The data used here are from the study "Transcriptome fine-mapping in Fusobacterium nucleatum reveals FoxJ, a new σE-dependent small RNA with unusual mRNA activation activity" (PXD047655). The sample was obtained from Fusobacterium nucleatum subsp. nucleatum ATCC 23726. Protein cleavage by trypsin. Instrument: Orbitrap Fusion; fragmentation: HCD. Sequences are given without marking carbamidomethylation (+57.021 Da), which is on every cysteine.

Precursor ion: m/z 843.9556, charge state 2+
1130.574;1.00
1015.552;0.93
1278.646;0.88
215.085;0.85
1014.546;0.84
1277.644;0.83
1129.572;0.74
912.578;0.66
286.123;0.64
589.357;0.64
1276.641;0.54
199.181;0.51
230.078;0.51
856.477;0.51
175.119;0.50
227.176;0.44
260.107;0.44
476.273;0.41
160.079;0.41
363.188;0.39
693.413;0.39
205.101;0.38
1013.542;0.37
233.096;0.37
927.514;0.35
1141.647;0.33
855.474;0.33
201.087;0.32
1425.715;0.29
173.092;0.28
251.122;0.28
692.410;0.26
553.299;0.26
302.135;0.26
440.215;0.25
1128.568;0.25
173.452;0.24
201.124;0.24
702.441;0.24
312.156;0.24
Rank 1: MTAELDNPLILLTDK
Conf.: confident
Chemical formula: C74H127N17O25S; Calculated mass: 1685.8910 Da; Backbone bonds with an ion: 7 of 14; Source protein: Chaperonin GroEL (groEL, Q8R5X7); Protein positions: 209-223; Species: Fusobacterium nucleatum; Observed mass: 1685.897 Da
Assignments: 215.085 -> b2-H2O | 912.578 -> y8 | 286.123 -> b3-H2O | 589.357 -> y5 | 476.273 -> y4 | 363.188 -> y3 | 205.101 -> a2 | 233.096 -> b2 | 1141.647 -> y10 | 302.135 -> internal TAE | 440.215 -> internal LDNP | 702.441 -> y6